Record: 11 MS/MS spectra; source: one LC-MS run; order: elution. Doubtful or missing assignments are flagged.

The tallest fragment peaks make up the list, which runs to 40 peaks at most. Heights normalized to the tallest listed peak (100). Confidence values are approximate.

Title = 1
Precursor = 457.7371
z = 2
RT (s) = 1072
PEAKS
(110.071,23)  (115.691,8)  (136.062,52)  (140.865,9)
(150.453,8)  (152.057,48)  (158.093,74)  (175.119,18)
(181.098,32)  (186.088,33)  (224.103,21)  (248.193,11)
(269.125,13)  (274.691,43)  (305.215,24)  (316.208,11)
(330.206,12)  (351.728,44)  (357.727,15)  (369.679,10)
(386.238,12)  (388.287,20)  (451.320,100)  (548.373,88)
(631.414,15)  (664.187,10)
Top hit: no confident match

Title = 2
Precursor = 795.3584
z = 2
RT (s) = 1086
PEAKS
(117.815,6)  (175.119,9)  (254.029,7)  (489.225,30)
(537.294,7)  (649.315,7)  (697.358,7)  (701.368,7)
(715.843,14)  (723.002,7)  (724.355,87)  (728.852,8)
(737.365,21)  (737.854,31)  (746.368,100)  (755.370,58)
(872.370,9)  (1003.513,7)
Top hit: no reliable match

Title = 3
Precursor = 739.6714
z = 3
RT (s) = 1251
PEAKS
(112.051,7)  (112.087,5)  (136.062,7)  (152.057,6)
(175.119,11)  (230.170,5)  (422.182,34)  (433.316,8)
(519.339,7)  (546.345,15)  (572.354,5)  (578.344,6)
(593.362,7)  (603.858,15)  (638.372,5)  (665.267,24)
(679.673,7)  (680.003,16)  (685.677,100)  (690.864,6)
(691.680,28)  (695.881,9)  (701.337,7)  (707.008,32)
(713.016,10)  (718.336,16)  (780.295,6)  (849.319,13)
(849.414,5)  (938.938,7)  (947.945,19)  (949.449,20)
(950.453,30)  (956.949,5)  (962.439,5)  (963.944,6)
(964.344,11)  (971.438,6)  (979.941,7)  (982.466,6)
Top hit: [+304.2071]-RK[+304.2071]M[+15.9949]DDS[+79.9663]DQDSC[+57.0215]R - 0.90
Ion assignments: y1 at 175.119, y3 at 422.182, y5 at 665.267, y6 at 780.295, b4^2 at 578.344, y7-H3PO4 at 849.319, y8-H3PO4 at 964.344, prec-H3PO4^3 at 707.008, prec-CH4SO^3 at 718.336, Imm-R-NH3 at 112.087

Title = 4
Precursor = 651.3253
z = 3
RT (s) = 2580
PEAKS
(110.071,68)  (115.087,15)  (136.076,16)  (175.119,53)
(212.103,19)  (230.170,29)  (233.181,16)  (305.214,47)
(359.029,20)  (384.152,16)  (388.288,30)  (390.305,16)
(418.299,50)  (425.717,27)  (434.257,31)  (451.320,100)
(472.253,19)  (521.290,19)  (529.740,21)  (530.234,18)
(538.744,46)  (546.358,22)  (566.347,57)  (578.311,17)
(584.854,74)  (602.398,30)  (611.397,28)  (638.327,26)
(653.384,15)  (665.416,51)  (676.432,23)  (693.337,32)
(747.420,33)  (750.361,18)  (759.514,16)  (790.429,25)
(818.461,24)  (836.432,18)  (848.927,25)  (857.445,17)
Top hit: [+304.2071]-SEGDGT[+79.9663]QDIVDK[+304.2071] - 0.90
Ion assignments: y1 at 451.320, y2 at 566.347, y3 at 665.416, b2 at 521.290, b3 at 578.311, b4 at 693.337, b5 at 750.361, tag ion at 305.214

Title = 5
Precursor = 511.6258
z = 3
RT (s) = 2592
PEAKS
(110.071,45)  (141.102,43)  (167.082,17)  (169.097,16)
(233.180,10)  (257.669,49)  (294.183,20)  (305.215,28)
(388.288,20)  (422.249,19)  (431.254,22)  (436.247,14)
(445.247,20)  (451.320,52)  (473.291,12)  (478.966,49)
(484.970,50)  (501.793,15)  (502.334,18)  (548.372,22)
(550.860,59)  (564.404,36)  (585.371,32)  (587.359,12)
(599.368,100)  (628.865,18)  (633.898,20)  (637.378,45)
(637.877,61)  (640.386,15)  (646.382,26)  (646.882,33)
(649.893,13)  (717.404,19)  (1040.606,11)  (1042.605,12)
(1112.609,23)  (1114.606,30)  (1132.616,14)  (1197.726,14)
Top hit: [+304.2071]-RGS[+79.9663]FHLK[+304.2071] - 0.75; or none of these - 0.25
Ion assignments: y1 at 451.320, y2 at 564.404, b3-H3PO4 at 587.359, b3-H3PO4^2 at 294.183, b5-H3PO4^2 at 436.247, prec-H3PO4^3 at 478.966, Imm-H at 110.071, tag ion at 305.215

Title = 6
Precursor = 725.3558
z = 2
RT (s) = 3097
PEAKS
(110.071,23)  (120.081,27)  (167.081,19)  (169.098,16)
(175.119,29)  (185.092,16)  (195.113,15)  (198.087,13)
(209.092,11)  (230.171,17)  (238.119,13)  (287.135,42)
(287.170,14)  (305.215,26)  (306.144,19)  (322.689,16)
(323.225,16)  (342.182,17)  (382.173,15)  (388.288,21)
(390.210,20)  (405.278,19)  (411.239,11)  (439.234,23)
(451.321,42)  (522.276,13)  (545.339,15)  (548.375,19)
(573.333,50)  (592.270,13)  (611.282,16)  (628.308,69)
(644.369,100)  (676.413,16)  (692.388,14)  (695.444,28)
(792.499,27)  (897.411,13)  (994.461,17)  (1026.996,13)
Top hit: unidentified

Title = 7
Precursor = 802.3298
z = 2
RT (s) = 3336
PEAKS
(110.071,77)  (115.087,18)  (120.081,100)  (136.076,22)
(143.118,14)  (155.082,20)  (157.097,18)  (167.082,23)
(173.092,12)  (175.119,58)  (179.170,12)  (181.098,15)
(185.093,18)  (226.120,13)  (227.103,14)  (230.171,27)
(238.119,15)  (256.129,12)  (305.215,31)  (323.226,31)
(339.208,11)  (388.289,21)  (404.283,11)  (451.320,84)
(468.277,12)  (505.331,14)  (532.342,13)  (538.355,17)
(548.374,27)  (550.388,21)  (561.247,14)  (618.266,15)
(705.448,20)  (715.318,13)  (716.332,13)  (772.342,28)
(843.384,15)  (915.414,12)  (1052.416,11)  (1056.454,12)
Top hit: unknown

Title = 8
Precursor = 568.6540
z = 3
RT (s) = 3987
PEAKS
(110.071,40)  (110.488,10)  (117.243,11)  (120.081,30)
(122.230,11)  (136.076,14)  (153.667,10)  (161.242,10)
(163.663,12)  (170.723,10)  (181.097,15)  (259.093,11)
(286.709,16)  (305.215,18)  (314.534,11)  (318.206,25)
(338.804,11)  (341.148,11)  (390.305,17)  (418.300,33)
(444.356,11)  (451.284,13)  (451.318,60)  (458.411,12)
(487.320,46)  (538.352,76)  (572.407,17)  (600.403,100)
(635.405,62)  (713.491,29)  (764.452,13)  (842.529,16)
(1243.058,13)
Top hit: [+304.2071]-IS[+79.9663]ILEEPSK[+304.2071] - 0.99
Ion assignments: y1 at 451.318, y2 at 538.352, y3 at 635.405, y3^2 at 318.206, y4 at 764.452, b1 at 418.300, b2-H3PO4 at 487.320, b3-H3PO4 at 600.403, b4-H3PO4 at 713.491, b5-H3PO4 at 842.529, a1 at 390.305, int. EE at 259.093, tag ion at 305.215

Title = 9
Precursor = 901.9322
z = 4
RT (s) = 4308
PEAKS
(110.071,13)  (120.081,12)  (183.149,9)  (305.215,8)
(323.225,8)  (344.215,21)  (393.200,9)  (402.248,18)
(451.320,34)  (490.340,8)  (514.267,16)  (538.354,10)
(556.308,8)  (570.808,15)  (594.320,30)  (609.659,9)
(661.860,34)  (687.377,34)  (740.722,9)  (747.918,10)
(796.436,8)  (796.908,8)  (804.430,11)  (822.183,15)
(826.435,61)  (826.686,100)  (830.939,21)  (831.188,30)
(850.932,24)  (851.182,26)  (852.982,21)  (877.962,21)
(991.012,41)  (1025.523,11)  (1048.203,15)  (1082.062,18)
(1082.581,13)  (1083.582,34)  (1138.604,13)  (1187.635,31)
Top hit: unknown

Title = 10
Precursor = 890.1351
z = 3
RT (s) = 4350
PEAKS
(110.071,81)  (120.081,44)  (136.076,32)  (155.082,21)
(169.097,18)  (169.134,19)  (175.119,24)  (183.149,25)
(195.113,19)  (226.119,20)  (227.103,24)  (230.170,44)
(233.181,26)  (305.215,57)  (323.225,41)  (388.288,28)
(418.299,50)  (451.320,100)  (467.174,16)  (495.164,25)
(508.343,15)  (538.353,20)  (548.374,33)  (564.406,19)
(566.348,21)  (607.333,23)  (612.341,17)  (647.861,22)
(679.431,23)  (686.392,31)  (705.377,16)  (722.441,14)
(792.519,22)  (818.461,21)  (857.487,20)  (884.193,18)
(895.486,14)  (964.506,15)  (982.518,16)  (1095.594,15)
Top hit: [+304.2071]-IFSQDSLC[+57.0215]SQENYIIDK[+304.2071] - 0.95
Ion assignments: y1 at 451.320, y2 at 566.348, y3 at 679.431, y4 at 792.519, b1 at 418.299, b5 at 895.486, b6 at 982.518, b7 at 1095.594, b6-H2O at 964.506, Imm-F at 120.081, Imm-Y at 136.076, tag ion at 305.215

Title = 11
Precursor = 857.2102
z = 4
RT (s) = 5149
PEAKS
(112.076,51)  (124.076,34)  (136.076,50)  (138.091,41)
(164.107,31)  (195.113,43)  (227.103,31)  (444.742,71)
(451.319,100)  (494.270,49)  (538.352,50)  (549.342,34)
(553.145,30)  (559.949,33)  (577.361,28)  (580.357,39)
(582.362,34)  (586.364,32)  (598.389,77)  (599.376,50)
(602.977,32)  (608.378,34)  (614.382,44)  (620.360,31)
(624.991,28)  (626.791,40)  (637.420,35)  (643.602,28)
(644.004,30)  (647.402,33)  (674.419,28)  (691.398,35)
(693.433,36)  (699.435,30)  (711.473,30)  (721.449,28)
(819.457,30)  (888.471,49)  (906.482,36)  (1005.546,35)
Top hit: [+304.2071]-SLDAQSVYVATDSESYVPELQQLFK[+304.2071] - 0.90
Ion assignments: y1 at 451.319, y2 at 598.389, y3 at 711.473, b3 at 620.360, b4 at 691.398, b5 at 819.457, b6 at 906.482, b7 at 1005.546, b6-H2O at 888.471, Imm-Y at 136.076

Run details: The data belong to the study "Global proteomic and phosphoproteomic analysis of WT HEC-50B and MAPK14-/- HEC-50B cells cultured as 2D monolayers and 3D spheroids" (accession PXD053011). Source species: Homo sapiens. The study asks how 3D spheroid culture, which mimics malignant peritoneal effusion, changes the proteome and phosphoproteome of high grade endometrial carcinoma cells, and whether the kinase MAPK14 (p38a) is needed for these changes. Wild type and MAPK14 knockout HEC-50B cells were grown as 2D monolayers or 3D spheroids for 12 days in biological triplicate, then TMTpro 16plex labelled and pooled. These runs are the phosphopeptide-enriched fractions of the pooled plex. Experimental condition: strain: HEC-50B; material: cells; time: 12 days culture; extract: phosphopeptides (Fe-NTA enrichment); mixed conditions: wild type and MAPK14 knockout, 2D monolayer and 3D spheroid; fraction: 3. Protease for the digest: trypsin. Instrument = Orbitrap Exploris 480; fragmentation = HCD.